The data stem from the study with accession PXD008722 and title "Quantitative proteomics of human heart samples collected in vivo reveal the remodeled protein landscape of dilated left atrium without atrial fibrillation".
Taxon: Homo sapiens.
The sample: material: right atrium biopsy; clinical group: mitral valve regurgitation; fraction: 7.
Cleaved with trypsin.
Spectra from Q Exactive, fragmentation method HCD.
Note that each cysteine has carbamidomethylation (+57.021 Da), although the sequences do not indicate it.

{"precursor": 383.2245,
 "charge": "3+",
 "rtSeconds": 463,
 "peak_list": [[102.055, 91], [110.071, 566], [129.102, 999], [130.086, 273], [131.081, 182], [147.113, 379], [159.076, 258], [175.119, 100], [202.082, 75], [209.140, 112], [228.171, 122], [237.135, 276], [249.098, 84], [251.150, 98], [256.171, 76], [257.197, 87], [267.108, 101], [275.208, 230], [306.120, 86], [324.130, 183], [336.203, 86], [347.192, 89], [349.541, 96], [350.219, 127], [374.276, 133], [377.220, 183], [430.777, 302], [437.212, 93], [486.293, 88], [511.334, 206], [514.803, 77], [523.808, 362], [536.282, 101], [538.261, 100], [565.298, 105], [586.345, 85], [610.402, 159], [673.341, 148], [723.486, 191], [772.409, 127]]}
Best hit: TGEHLVHVKK
Confidence in the match: confident
Could also be: none found
Elemental formula: C51H86N16O14; Calculated monoisotopic mass: 1146.6509 Da; Precursor error: +0.6 ppm; Explained intensity: 89%; Source protein: Filamin-A (FLNA, P21333); Neutral mass: 1146.652 Da; Order not fixed by the main ion series: none
What each peak is:
immonium E 102.055
immonium H 110.071
y1-H2O 129.102
y1-NH3 130.086
a2 131.081
y1 147.113
b2 159.076
VH-CO internal 209.140
VK internal 228.171
VH internal 237.135
EH-H2O internal 249.098
HL internal 251.150
y4^2 256.171
y2-H2O 257.197
EH internal 267.108
y2 275.208
GEH-H2O internal 306.120
GEH internal 324.130
VHV internal 336.203
y9^3 349.541
HLV internal 350.219
y3 374.276
parent-H2O^3 377.220
y7^2 430.777
GEHL internal 437.212
y8-H2O^2 486.293
y4 511.334
y9-H2O^2 514.803
y9^2 523.808
b5 538.261
y5 610.402
y6 723.486